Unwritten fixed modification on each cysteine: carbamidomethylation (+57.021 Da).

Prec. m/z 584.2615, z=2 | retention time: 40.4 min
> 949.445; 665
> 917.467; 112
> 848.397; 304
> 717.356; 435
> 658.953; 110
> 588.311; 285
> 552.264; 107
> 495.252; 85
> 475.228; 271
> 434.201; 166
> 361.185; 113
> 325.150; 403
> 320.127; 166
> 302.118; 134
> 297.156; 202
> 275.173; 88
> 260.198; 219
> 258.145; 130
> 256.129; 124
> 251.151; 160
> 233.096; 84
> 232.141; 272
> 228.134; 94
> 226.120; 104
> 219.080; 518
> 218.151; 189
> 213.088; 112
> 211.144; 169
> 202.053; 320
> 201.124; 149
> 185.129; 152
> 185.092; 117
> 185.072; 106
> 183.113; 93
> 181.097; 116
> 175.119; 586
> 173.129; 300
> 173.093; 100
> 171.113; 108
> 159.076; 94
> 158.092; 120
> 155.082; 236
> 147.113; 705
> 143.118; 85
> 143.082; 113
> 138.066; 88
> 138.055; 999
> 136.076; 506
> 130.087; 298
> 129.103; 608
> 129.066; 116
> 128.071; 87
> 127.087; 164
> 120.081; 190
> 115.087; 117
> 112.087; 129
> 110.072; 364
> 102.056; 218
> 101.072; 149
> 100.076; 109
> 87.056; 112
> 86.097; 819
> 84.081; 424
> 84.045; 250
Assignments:
E-H2O immonium 84.045
L/I immonium 86.097
N immonium 87.056
E immonium 102.056
R-NH3 immonium 112.087
b2-CH4SO 155.082
y1-NH3 158.092
y1 175.119
b2 219.080
y2 232.141
b3-CH4SO 256.129
b3-H2O 302.118
b3 320.127
y3 361.185
y4 475.228
precursor-CH4SO^2 552.264
y5 588.311
y6 717.356
y7 848.397
y8 949.445
Possible identities: {"AM[+15.9949]TMEINEGR": "almost certain, 99%"}
PTMs: oxidation on M2
Chemical formula: C45H78N14O18S2
Intensity explained: 39%
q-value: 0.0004
Protein's organism: Caenorhabditis elegans
Order not fixed by the main ion series: A1-M2

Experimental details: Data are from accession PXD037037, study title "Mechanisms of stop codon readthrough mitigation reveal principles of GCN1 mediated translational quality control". The study's record names Caenorhabditis elegans and Homo sapiens. Proteolysis: trypsin. How were the spectra acquired? On Q Exactive HF, using HCD.